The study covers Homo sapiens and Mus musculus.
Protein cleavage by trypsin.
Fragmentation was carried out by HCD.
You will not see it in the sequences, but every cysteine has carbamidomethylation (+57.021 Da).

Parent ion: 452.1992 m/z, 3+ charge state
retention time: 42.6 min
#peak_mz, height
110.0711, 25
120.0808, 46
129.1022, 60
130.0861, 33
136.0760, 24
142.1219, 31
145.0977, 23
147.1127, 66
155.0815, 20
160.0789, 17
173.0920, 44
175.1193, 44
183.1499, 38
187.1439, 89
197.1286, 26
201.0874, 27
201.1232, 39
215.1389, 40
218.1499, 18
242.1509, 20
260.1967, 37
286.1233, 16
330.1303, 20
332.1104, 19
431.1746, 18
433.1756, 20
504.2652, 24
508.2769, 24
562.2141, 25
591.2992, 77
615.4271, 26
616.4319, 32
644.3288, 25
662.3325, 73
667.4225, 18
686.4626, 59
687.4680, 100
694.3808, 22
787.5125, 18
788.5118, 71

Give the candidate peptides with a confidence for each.
MTAEEMASDELK
Confidence: 99%
Other candidates: none in contention

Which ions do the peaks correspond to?
y5+ = 591.2992, y6+ = 662.3325, y1+ = 147.1127, y1-H2O+ = 129.1022, y2+ = 260.1967, y1-NH3+ = 130.0861, y6-H2O+ = 644.3288, b5+ = 562.2141, y4+ = 504.2652, b4+ = 433.1756, AEE internal = 330.1303, SDE internal = 332.1104, TAEE internal = 431.1746, b3-H2O+ = 286.1233

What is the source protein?
Transcription elongation factor A protein 1 (TCEA1, P23193, Homo sapiens), residues 223 to 234 (shared; other genes: 1).